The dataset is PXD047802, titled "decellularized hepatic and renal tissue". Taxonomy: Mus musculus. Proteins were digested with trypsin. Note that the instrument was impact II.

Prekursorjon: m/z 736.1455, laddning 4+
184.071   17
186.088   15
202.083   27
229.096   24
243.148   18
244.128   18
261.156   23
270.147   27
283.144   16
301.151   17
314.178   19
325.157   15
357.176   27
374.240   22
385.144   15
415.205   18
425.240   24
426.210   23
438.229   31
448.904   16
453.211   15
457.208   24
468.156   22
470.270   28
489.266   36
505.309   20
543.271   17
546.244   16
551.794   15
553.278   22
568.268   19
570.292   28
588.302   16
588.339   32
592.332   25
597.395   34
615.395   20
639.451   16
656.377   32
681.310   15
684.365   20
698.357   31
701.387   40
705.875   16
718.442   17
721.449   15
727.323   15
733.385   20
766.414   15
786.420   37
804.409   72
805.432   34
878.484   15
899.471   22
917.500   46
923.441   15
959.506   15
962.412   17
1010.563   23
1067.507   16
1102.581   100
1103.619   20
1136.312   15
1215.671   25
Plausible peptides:
* NSVSSLLSQLNNLLDQLGQLDTVDLNK	99%
Modified residues: none | Chemical formula: C125H213N35O46 | Mass error: +4.2 ppm | Intensity explained: 48% | Cleavages seen: 13 of 26 | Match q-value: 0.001 | Measured neutral mass: 2940.553 Da
Annotated peaks: 184.07 -> b2-18; 186.09 -> internal GQ; 202.08 -> b2; 229.10 -> internal NN; 243.15 -> y2-18; 244.13 -> y2-17; 261.16 -> y2; 283.14 -> b3-18; 301.15 -> b3; 357.18 -> internal LDQ; 374.24 -> y3; 457.21 -> b5-18; 489.27 -> y4; 543.27 -> y10-17^2; 551.79 -> y10^2; 570.29 -> b6-18; 588.30 -> b6; 588.34 -> y5; 684.37 -> b7-17; 701.39 -> b7; 786.42 -> y14^2; 804.41 -> y7; 917.50 -> y8; 1102.58 -> y10; 1215.67 -> y11